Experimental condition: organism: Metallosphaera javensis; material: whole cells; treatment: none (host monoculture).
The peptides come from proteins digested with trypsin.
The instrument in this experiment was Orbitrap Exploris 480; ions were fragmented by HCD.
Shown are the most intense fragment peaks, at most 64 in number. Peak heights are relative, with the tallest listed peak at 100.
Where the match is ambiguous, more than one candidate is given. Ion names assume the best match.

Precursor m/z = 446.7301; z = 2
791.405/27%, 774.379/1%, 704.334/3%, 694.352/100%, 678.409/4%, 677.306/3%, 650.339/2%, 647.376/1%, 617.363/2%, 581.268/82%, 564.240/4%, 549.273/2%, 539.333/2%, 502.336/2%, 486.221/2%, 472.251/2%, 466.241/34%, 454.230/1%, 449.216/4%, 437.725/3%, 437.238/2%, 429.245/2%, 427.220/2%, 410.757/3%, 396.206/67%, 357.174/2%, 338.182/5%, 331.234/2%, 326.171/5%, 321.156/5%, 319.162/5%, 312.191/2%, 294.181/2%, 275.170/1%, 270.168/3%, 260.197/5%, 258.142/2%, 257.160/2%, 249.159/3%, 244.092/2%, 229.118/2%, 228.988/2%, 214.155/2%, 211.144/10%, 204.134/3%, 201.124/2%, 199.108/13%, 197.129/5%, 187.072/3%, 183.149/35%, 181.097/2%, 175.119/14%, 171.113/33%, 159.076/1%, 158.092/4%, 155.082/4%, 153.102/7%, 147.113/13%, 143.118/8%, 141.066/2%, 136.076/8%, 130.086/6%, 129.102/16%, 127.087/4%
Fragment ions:
y1 +R: 175.12
y2 +Y: 338.18
y3 +Q: 466.24
y4 +D: 581.27
y5 +L: 694.35
y6 +P: 791.41
y6(2+): 396.21
b2 +TP: 199.11
b3 +L: 312.19
b4 +D: 427.22
y1-17: 158.09
y2-17: 321.16
y3-17: 449.22
y4-17: 564.24
y6-17: 774.38
b2-18: 181.10
b3-18: 294.18
a2: 171.11
parent-18(2+): 437.73
internal PL-28: 183.15
internal LD-28: 201.12
internal PL: 211.14
internal LD: 229.12
internal DQ: 244.09
internal PLD: 326.17
internal LDQ: 357.17
internal PLDQ: 454.23
imm. Y: 136.08
Peptide: TPLDQYR, almost certain
Formula: C39H61N11O13; Calculated mass: 891.4450 Da; Precursor mass error: +0.7 ppm; Share of listed intensity explained: 78%; Cleavages seen: 6 of 6; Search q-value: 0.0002; Measured neutral mass: 891.446 Da; Order not fixed by the main ion series: none